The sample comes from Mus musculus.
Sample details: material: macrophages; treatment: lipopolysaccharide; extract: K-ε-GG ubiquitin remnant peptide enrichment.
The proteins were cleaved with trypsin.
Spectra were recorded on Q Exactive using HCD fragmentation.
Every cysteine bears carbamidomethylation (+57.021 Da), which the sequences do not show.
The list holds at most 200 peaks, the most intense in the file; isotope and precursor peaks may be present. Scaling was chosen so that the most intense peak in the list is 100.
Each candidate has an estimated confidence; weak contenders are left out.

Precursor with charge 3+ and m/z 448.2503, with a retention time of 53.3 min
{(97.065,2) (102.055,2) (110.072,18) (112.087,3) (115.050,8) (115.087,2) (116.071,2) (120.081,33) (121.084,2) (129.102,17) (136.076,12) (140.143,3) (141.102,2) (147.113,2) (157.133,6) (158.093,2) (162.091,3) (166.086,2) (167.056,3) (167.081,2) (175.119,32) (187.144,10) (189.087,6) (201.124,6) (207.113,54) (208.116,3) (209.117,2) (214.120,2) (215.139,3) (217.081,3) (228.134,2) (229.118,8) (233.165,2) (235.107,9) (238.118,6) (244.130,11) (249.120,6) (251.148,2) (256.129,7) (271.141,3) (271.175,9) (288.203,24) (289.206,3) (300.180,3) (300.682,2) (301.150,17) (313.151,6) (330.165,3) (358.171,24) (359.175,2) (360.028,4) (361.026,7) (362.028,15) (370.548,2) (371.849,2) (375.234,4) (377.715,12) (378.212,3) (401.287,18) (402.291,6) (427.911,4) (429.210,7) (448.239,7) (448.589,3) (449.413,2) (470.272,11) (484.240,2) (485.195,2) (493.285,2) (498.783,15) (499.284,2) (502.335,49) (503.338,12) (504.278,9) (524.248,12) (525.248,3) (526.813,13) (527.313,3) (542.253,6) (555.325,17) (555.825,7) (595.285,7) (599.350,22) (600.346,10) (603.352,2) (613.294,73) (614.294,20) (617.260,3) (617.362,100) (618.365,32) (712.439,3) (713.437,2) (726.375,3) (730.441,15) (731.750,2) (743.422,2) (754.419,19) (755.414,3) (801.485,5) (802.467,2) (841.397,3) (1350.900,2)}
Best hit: K(gg)DPSAIDTLLR
How sure: almost certain, 99%
Not ruled out: -
Modifications: a diglycine remnant of ubiquitin on K1
Chemical formula: C57H99N17O20
Precursor error: +2.9 ppm
Share of listed intensity explained: 56%
Bonds covered: 8 of 10
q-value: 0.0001
Protein match: Interferon-induced protein with tetratricopeptide repeats 2 (Ifit2, Q64112)
Location: 239-249
Precursor neutral mass: 1341.729 Da
Order not shown by the fragments: K1-D2, P3-S4
Identified fragments: [(112.087, "R-NH3 immonium"), (158.093, "y(1)-NH3"), (175.119, "y(1)"), (187.144, "int. TL-CO"), (189.087, "int. DT-CO"), (201.124, "int. ID-CO"), (215.139, "int. TL"), (217.081, "int. DT"), (229.118, "int. ID"), (238.118, "int. PSA-H2O"), (256.129, "int. PSA"), (271.175, "y(2)-NH3"), (288.203, "y(2)"), (289.206, "y(2)+i"), (300.180, "y(5)-H2O(2+)"), (300.682, "y(5)-H2O(2+)+i"), (330.165, "int. IDT"), (358.171, "b(2)"), (359.175, "b(2)+i"), (401.287, "y(3)"), (402.291, "y(3)+i"), (484.240, "int. PSAID"), (493.285, "y(9)(2+)"), (502.335, "y(4)"), (503.338, "y(4)+i"), (524.248, "b(4)-H2O"), (525.248, "b(4)-H2O+i"), (542.253, "b(4)"), (595.285, "b(5)-H2O"), (599.350, "y(5)-H2O"), (613.294, "b(5)"), (614.294, "b(5)+i"), (617.362, "y(5)"), (618.365, "y(5)+i"), (712.439, "y(6)-H2O"), (713.437, "y(6)-H2O+i"), (726.375, "b(6)"), (730.441, "y(6)"), (801.485, "y(7)"), (841.397, "b(7)")]